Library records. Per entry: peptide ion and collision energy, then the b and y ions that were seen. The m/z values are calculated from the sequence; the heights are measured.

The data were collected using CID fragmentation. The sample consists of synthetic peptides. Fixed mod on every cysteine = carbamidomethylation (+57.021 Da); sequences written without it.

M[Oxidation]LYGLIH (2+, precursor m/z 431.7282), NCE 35
mz: 156.0768 rel: 110 ion: y1, mz: 261.1267 rel: 360 ion: b2, mz: 269.1608 rel: 140 ion: y2, mz: 301.6685 rel: 50 ion: y5 2+,
mz: 358.2105 rel: 30 ion: y6 2+, mz: 382.2449 rel: 60 ion: y3, mz: 424.1901 rel: 260 ion: b3, mz: 439.2664 rel: 340 ion: y4,
mz: 481.2115 rel: 20 ion: b4, mz: 594.2956 rel: 40 ion: b5, mz: 602.3297 rel: 999 ion: y5, mz: 707.3796 rel: 40 ion: b6,
mz: 715.4138 rel: 60 ion: y6

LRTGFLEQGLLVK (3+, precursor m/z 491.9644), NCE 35
mz: 147.1128 rel: 60 ion: y1, mz: 246.1812 rel: 100 ion: y2, mz: 270.1924 rel: 50 ion: b2, mz: 288.1686 rel: 30 ion: b5 2+,
mz: 329.2183 rel: 230 ion: y6 2+, mz: 344.7107 rel: 290 ion: b6 2+, mz: 359.2653 rel: 160 ion: y3, mz: 371.2401 rel: 20 ion: b3,
mz: 393.7396 rel: 260 ion: y7 2+, mz: 409.2320 rel: 999 ion: b7 2+, mz: 428.2616 rel: 30 ion: b4, mz: 450.2816 rel: 160 ion: y8 2+,
mz: 472.3493 rel: 70 ion: y4, mz: 473.2613 rel: 519 ion: b8 2+, mz: 501.7720 rel: 50 ion: b9 2+, mz: 523.8159 rel: 20 ion: y9 2+,
mz: 529.3708 rel: 619 ion: y5, mz: 558.3140 rel: 180 ion: b10 2+, mz: 575.3300 rel: 260 ion: b5, mz: 602.8505 rel: 40 ion: y11 2+,
mz: 614.8561 rel: 150 ion: b11 2+, mz: 657.4294 rel: 719 ion: y6, mz: 664.3903 rel: 809 ion: b12 2+, mz: 688.4141 rel: 310 ion: b6,
mz: 786.4720 rel: 260 ion: y7, mz: 817.4567 rel: 130 ion: b7, mz: 899.5560 rel: 10 ion: y8